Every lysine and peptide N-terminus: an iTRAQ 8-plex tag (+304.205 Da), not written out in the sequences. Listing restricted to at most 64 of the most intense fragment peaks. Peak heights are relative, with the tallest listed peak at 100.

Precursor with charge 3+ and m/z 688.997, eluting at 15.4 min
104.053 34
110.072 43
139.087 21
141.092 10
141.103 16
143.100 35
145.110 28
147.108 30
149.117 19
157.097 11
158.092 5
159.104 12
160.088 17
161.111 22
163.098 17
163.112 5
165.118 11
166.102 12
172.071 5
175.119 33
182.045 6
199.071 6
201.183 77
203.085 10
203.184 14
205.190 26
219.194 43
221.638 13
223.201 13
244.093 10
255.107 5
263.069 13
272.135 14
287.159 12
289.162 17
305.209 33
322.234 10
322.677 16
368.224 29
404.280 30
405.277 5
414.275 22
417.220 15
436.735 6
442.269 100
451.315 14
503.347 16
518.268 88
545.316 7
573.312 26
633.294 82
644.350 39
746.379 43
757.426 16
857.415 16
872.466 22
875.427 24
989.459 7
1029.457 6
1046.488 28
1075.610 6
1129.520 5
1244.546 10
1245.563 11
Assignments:
immonium M 104.053
immonium H 110.072
y1-NH3 158.092
int. GN 172.071
y1 175.119
int. MA 203.085
b1++ 221.638
int. NE 244.093
int. DM(+15.99) 263.069
y2-NH3 272.135
b2++ 287.159
y2 289.162
b3++ 322.677
a1 414.275
y3 417.220
b5++ 436.735
b1 442.269
y4 518.268
a2 545.316
b2 573.312
y5 633.294
b3 644.350
y6 746.379
b4 757.426
y7-H2O 857.415
b5 872.466
y7 875.427
y8 989.459
y9-NH3 1029.457
y9 1046.488
y10-CH4SO 1129.520
y11-CH4SO 1244.546
Interpretation: HMALDM(+15.99)GNEIDTQNR
Estimated confidence: 0.99
Next best: n/a
Mods: oxidation on M6
Intensity explained: 56%
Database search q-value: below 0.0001
Species: Acanthochromis polyacanthus
Stretches of unproven order: none

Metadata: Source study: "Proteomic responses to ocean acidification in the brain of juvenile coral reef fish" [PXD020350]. The sample analysed here came from Acanthochromis polyacanthus. Sample details: material: whole brain; time: juvenile, 5 weeks old; extract: protein, tryptic peptides, SCX fractionated; mixed channels: control and elevated CO2 (short-term, long-term, inter-generational) for sensitive and tolerant parental phenotypes. Proteolytic enzyme: trypsin. Recorded on Q Exactive HF.